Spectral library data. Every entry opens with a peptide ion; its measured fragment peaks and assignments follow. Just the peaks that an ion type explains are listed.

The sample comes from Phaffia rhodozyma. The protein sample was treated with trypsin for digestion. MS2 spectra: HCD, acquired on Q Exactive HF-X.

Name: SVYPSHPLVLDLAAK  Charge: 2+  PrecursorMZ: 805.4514
110.072	457	imm. H
129.102	228	y1-H2O
130.086	159	y1-NH3
136.076	999	imm. Y
147.113	274	y1
159.112	266	a2
187.107	374	b2
211.144	107	internal-PL
218.150	223	y2
289.186	85	y3
304.140	133	internal-PSH-H2O
322.150	117	internal-PSH
332.160	133	b3-H2O
350.169	135	b3
402.274	124	y4
630.869	532	y12^2+
643.322	98	a6
671.313	94	b6
703.389	251	y13-H2O^2+
712.397	238	y13^2+
712.900	262	y13^2+ 13C
939.585	654	y9
1260.735	325	y12
Probability correct: 99%

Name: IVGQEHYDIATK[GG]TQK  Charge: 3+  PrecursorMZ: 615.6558
110.072	84	imm. H
129.102	323	y1-H2O
130.086	61	y1-NH3
136.076	91	imm. Y
147.113	146	y1
185.165	999	a2
186.087	86	internal-GQ
213.160	294	b2
249.098	54	internal-EH-H2O
257.161	56	y2-H2O
258.145	71	y2-NH3
267.108	52	internal-EH
275.170	86	y2
376.220	142	y3
445.238	81	internal-TK[GG]T
452.188	140	internal-GQEH
618.356	80	y4
659.842	129	y10^2+
719.405	148	y5
790.445	158	y6
807.897	104	y13-H2O^2+
816.903	823	y13^2+
857.431	60	y14-H2O^2+
866.436	305	y14^2+
903.520	90	y7
942.428	99	b8
1018.553	176	y8
1181.611	121	y9
1318.676	53	y10
Probability correct: 99%

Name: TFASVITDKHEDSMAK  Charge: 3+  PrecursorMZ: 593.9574
110.072	107	imm. H
120.081	128	imm. F
129.102	137	y1-H2O
130.086	54	y1-NH3
147.113	87	y1
159.076	31	internal-AS
159.113	40	internal-SV-CO
187.108	38	internal-SV
191.118	23	internal-FA-CO
200.139	30	y2-H2O
201.123	25	y2-NH3
215.139	27	internal-IT
218.150	80	y2
219.113	21	internal-FA
221.128	999	a2
240.134	129	internal-ASV-H2O
244.129	22	internal-DK
249.123	316	b2
258.145	79	internal-ASV
320.160	54	b3
371.229	24	internal-ASVI
389.181	31	b4-H2O
409.179	19	y7^2+
436.222	81	y4
473.227	26	y8^2+
551.250	21	y5
581.264	102	y10^2+
637.805	129	y11^2+
680.291	51	y6
687.341	55	y12^2+
721.850	25	y13-H2O^2+
730.856	150	y13^2+
757.369	59	y14-H2O^2+
766.374	279	y14^2+
817.350	105	y7
839.908	21	y15^2+
945.444	51	y8
1060.473	56	y9
1161.518	98	y10
1274.608	33	y11
Probability correct: 99%